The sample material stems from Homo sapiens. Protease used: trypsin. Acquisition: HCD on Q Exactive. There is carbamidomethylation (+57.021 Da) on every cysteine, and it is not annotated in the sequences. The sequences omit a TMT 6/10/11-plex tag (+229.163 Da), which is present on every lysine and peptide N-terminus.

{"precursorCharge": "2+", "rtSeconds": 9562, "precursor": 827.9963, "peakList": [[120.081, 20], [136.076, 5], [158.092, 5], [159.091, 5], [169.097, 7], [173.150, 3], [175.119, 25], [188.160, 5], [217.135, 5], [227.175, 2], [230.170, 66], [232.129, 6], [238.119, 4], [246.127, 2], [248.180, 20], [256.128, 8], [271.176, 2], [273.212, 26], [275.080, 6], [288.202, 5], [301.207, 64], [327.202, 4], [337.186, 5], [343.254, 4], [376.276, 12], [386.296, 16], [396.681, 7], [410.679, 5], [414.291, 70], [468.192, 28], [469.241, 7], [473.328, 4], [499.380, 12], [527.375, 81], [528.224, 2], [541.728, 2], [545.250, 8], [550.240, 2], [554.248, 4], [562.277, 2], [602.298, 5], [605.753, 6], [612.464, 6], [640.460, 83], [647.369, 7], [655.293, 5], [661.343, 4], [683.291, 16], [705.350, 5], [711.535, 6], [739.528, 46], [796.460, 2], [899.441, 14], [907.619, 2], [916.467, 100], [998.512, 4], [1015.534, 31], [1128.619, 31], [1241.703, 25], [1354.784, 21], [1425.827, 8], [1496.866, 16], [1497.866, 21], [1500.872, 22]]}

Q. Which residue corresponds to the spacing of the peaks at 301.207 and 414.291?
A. The residue mass of leucine or isoleucine (L/I) is 113.084, which matches the gap of 113.084.

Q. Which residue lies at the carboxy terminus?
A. Arginine [R].

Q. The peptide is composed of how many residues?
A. 13 amino acid residues.

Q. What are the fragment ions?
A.
m/z 175.119: y1
m/z 288.202: y2
m/z 562.277: y4
m/z 661.343: y5
m/z 916.467: y8
m/z 1015.534: y9
m/z 1128.619: y10
m/z 1241.703: y11
m/z 1354.784: y12
m/z 301.207: b1
m/z 414.291: b2
m/z 527.375: b3
m/z 640.460: b4
m/z 739.528: b5
m/z 907.619: b7
m/z 158.092: y1-NH3
m/z 271.176: y2-NH3
m/z 545.250: y4-NH3
m/z 899.441: y8-NH3
m/z 998.512: y9-NH3
m/z 273.212: a1
m/z 386.296: a2
m/z 499.380: a3
m/z 612.464: a4
m/z 711.535: a5
m/z 169.097: PA internal
m/z 227.175: LL internal
m/z 238.119: PAS-H2O internal
m/z 256.128: PAS internal
m/z 275.080: NC internal
m/z 469.241: PASVN internal
m/z 230.170: tag ion

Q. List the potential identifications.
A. ALLLVPASVNCLR
Probability correct: 99%

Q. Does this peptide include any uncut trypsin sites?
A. No missed cleavages.

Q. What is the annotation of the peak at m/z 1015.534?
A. m/z 1015.534 is assigned as y9, that is, the last 9 residues (VPASVNCLR), charge 1+.

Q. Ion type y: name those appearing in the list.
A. y1, y2, y4, y5, y8, y9, y10, y11 and y12.